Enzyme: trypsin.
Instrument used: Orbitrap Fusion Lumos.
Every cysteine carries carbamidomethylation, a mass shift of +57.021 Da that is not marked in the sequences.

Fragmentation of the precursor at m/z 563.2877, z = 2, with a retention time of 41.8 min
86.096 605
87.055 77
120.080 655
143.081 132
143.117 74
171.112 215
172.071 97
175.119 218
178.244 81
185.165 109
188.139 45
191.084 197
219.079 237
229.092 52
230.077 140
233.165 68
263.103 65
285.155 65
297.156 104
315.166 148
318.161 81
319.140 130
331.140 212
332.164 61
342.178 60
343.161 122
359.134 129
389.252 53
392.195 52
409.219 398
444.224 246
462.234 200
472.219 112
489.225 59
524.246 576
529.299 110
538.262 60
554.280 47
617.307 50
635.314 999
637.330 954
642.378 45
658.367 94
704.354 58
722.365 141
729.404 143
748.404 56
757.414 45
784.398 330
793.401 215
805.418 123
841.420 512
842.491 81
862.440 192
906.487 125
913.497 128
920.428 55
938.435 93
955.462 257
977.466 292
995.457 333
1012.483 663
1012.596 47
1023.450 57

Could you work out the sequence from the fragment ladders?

Precursor m/z 563.2877 at 2+ works out to 1124.561 Da neutral mass.

y ions: C-terminus first, starting mass water plus a proton (19.018):
y1 175.119: +156.101 = R
y3 409.219: +234.100 = a gap consistent with A + Y, or F + S, or H + P
y4 524.246: +115.027 = D
y5 637.330: +113.084 = L/I
y6 784.398: +147.068 = F
y7 841.420: +57.022 = G
y8 955.462: +114.042 = N
y9 1012.483: +57.021 = G
From the final y ion to the whole peptide (MH+): 113.09 = L/I

Reading from the N-terminal end, the b series starts at a proton (1.007):
b2 171.112: +170.105 = a gap consistent with A + V, or G + L/I
b3 285.155: +114.043 = N
b4 342.178: +57.023 = G

Partial sequence: LGNGFLD<234.100>R. Mass does not tell L from I, so L stands for either.

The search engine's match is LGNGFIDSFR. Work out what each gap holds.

The gap of 234.100 is SF, calculated 234.100.
Calculated mass 1124.561 Da; observed 1124.561 Da.

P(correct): 99%
Labelled peaks:
86.096: imm(L/I)
87.055: imm(N)
120.080: imm(F)
143.117: a(2)
171.112: b(2)
172.071: GN internal
175.119: y(1)
229.092: GNG internal
285.155: b(3)
319.140: NGF internal
342.178: b(4)
392.195: y(3)-NH3
409.219: y(3)
472.219: b(5)-NH3
524.246: y(4)
554.280: precursor-H2O++
637.330: y(5)
784.398: y(6)
841.420: y(7)
938.435: y(8)-NH3
955.462: y(8)
995.457: y(9)-NH3
1012.483: y(9)